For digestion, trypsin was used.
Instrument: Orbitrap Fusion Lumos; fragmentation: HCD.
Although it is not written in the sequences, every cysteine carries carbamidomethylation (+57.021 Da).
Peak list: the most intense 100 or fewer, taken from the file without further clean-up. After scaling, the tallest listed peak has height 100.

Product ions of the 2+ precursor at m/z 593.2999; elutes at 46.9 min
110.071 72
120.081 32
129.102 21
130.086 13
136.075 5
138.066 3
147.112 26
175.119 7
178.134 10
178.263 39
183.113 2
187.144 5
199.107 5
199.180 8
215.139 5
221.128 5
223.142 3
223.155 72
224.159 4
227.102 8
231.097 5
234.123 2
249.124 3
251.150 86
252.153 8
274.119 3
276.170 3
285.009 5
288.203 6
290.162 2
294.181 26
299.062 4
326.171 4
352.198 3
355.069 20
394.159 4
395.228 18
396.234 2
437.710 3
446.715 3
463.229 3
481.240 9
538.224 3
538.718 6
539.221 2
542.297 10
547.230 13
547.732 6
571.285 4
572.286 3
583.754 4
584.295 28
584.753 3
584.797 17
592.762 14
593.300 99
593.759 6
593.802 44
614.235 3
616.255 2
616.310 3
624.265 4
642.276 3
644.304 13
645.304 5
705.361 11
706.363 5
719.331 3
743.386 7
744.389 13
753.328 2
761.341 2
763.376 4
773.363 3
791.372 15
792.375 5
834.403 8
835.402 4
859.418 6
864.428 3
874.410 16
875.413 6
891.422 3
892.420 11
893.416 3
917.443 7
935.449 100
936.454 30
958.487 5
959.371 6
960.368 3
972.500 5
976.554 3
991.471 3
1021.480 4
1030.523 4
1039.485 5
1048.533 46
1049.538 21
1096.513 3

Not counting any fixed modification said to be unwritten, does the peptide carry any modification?
No modifications to list.

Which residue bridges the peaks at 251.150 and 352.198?
The gap amounts to 101.048; the matching residue is threonine (T) at residue mass 101.048.

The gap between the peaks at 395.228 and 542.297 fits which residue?
The interval measures 147.069 and matches phenylalanine (F), residue mass 147.068.

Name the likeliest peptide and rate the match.
HLTEYFTFK (very strong)

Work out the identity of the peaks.
* 935.449 = y(7)
* 593.300 = prec^2
* 251.150 = b(2)
* 223.155 = a(2)
* 110.071 = Imm-H
* 1048.533 = y(8)
* 593.802 = prec^2 M+1
* 120.081 = Imm-F
* 936.454 = y(7) M+1
* 584.295 = prec-H2O^2
* 294.181 = y(2)
* 147.112 = y(1)
* 129.102 = y(1)-H2O
* 1049.538 = y(8) M+1
* 395.228 = y(3)
* 584.797 = prec-H2O^2 M+1
* 874.410 = b(7)-H2O
* 791.372 = b(6)
* 130.086 = y(1)-NH3
* 644.304 = b(5)
* 892.420 = b(7)
* 705.361 = y(5)
* 542.297 = y(4)
* 481.240 = b(4)
* 252.153 = b(2) M+1
* 834.403 = y(6)
* 917.443 = y(7)-H2O
* 875.413 = b(7)-H2O M+1
* 1039.485 = b(8)
* 136.075 = Imm-Y
* 231.097 = internal TE
* 706.363 = y(5) M+1
* 215.139 = internal LT
* 792.375 = b(6) M+1
* 221.128 = internal FT-CO
* 187.144 = internal LT-CO
* 645.304 = b(5) M+1
* 394.159 = internal TEY
* 835.402 = y(6) M+1
* 1030.523 = y(8)-H2O
* 763.376 = a(6)
* 1021.480 = b(8)-H2O
* 224.159 = a(2) M+1
* 893.416 = b(7) M+1
* 773.363 = b(6)-H2O
* 616.310 = a(5)
* 463.229 = b(4)-H2O
* 864.428 = a(7)
* 437.710 = b(7)-H2O^2
* 352.198 = b(3)
* 249.124 = internal FT
* 276.170 = y(2)-H2O
* 446.715 = b(7)^2
* 396.234 = y(3) M+1

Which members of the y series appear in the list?
y1, y2, y3, y4, y5, y6, y7 and y8.

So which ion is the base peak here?
Peak m/z 935.449 -> y(7): the last 7 residues (TEYFTFK), charge 1+.

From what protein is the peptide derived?
Serine/threonine-protein phosphatase (PPP3CA, A0A2I3N1U0, Papio anubis), residues 195 to 203; number of other genes with the same peptide: 1.

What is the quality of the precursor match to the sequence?
The calculated m/z comes out at 593.3006, for an error of -1.1 ppm.